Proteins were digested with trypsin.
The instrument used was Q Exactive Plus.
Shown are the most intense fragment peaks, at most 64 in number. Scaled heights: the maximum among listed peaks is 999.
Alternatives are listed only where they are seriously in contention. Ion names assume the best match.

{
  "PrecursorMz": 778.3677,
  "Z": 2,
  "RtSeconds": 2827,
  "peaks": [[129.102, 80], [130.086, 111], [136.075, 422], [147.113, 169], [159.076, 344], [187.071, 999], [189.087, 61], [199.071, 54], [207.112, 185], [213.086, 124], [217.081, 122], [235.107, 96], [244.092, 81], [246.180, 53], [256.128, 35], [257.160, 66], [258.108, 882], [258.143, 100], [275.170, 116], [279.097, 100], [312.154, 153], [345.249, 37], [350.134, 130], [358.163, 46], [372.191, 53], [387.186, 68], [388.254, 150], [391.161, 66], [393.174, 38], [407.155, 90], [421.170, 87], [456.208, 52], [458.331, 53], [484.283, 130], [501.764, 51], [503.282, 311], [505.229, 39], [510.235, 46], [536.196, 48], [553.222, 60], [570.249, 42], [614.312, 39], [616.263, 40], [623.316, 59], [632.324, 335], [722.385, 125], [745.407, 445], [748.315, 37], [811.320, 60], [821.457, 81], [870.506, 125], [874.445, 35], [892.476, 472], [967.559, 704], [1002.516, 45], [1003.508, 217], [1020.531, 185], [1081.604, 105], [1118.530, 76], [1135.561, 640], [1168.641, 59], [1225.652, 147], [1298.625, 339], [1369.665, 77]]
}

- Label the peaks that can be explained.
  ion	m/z
y1	147.113
y2	275.170
y3	388.254
y4	503.282
y5	632.324
y6	745.407
y7	892.476
y8	1020.531
y9	1135.561
y10	1298.625
y11	1369.665
b2	187.071
b3	258.108
b4	421.170
b5	536.196
b7	811.320
y1-H2O	129.102
y1-NH3	130.086
y2-H2O	257.160
y2-NH3	258.143
y5-H2O	614.312
y8-H2O	1002.516
y8-NH3	1003.508
y8-H2O 2+	501.764
y9-NH3	1118.530
a2	159.076
a4	393.174
internal AY-CO	207.112
internal AY	235.107
internal DQ	244.092
internal YD	279.097
internal AYD	350.134
internal LED	358.163
internal DQF	391.161
internal YDQ	407.155
internal FLED	505.229
immonium Y	136.075

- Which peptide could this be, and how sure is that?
  DAAYDQFLEDLQK
Posterior probability: 99%
Competing matches: none found